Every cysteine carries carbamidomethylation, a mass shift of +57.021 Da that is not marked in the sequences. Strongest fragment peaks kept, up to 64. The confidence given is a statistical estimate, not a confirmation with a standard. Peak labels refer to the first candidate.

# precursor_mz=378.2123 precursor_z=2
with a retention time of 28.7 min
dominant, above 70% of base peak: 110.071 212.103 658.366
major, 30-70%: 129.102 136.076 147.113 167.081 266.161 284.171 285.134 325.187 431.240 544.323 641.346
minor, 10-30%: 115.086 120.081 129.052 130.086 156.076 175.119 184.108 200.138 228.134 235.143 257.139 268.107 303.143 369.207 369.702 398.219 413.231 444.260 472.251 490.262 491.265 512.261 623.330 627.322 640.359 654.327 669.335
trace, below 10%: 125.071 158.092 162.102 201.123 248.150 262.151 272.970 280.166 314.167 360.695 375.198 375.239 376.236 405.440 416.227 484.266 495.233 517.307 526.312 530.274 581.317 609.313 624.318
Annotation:
ion	m/z
y1 +K	147.113
y2 +H	284.171
y3 +F	431.240
y4 +I	544.323
y5 +N	658.366
b2 +PN	212.103
b3 +I	325.187
b4 +F	472.251
b5 +H	609.313
y1-H2O	129.102
y1-NH3	130.086
y2-H2O	266.161
y3-H2O	413.231
y4-H2O	526.312
y5-NH3	641.346
a2	184.108
a4	444.260
a5	581.317
parent-H2O++	369.207
parent-NH3++	369.702
int. NI-CO	200.138
int. NI	228.134
int. FH-CO	257.139
int. FH	285.134
int. IFH	398.219
int. NIFH	512.261
Imm-H	110.071
Imm-F	120.081
Putative peptide: PNIFHK
Estimated confidence: confident, 98%
Mods: none | Explained intensity: 69% | Backbone bonds with an ion: 5 of 5 | Precursor neutral mass: 754.410 Da | Stretches of unproven order: none

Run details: Sample origin: Homo sapiens. For digestion, trypsin was used. Dissociation method: HCD.